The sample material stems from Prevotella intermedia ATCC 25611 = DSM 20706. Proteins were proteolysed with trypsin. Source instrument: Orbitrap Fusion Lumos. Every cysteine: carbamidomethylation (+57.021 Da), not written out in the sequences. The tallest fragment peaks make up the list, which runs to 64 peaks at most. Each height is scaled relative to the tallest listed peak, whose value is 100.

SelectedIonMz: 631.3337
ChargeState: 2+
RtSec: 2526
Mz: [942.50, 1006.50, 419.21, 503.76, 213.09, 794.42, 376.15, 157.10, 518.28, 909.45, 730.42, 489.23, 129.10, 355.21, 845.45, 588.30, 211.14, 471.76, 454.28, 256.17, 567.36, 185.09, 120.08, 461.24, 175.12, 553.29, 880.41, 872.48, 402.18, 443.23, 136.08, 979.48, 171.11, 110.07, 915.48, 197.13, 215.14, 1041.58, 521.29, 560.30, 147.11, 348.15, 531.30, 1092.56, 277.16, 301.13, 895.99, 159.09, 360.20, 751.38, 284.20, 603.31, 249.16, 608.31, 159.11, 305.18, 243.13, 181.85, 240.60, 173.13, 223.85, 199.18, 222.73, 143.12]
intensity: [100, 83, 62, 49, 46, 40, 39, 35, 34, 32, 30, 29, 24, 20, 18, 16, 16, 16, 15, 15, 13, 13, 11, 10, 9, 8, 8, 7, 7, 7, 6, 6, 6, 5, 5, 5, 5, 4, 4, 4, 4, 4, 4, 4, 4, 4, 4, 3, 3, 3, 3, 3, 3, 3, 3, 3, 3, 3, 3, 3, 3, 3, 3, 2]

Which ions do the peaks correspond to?
942.50 [y8-CH4SO], 1006.50 [y8], 419.21 [y3], 503.76 [y8 2+], 213.09 [internal-PD], 794.42 [y6], 376.15 [internal-PDY], 157.10 [b2], 518.28 [y4], 909.45 [y7], 730.42 [y6-CH4SO], 489.23 [internal-PDYL], 129.10 [a2], 355.21 [y3-CH4SO], 845.45 [y7-CH4SO], 588.30 [internal-PDYLV], 471.76 [y8-CH4SO 2+], 454.28 [y4-CH4SO], 256.17 [b3], 567.36 [y5-CH4SO], 185.09 [internal-PD-CO], 175.12 [y1], 553.29 [y9 2+], 402.18 [y3-NH3], 136.08 [imm Y], 197.13 [internal-VP], 521.29 [y9-CH4SO 2+], 277.16 [internal-YL], 249.16 [internal-YL-CO]

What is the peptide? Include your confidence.
1) GVVPDYLVPM[Oxidation]R, probability 99%

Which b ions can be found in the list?
b2 and b3.

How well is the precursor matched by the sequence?
The calculated m/z comes out at 631.3341, for an error of -0.6 ppm.

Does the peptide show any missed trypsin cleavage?
No site was missed.

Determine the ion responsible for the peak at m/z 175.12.
The ion y1 gives the peak at m/z 175.12; it corresponds to the last residue (R), charge 1+.